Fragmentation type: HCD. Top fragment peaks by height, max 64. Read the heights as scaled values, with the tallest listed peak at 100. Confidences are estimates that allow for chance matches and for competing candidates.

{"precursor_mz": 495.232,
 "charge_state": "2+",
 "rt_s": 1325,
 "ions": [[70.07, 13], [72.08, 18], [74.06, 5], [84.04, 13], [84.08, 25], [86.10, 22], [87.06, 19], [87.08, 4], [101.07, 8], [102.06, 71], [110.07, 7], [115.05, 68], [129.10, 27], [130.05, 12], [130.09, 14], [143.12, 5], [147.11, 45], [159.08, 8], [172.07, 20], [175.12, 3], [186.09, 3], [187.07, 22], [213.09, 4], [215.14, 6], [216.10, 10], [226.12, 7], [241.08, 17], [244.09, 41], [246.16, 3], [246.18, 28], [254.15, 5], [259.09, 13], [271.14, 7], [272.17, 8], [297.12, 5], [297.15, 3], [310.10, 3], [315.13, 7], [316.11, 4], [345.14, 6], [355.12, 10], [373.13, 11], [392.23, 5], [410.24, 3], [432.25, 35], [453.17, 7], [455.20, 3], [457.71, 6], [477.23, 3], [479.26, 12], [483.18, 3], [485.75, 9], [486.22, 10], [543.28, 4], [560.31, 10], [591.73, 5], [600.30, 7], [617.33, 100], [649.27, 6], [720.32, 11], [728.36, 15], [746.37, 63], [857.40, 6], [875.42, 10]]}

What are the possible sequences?
GGEEGQGEVK [high, 99%]

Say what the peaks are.
ion	m/z
Imm-V	72.08
Imm-E-H2O	84.04
Imm-K-NH3	84.08
a2	87.06
Imm-Q	101.07
Imm-E	102.06
b2	115.05
y1-H2O	129.10
y1-NH3	130.09
y1	147.11
internal GE-CO	159.08
internal GQ	186.09
internal GE	187.07
a3	216.10
internal EE-H2O	241.08
b3	244.09
y2	246.18
internal EE	259.09
internal EGQ-H2O	297.12
internal EGQ	315.13
internal GEE	316.11
a4	345.14
b4-H2O	355.12
b4	373.13
y4	432.25
y9-H2O²⁺	457.71
precursor-H2O²⁺	486.22
y5-NH3	543.28
y5	560.31
y6-NH3	600.30
y6	617.33
y7-H2O	728.36
y7	746.37
y8-H2O	857.40
y8	875.42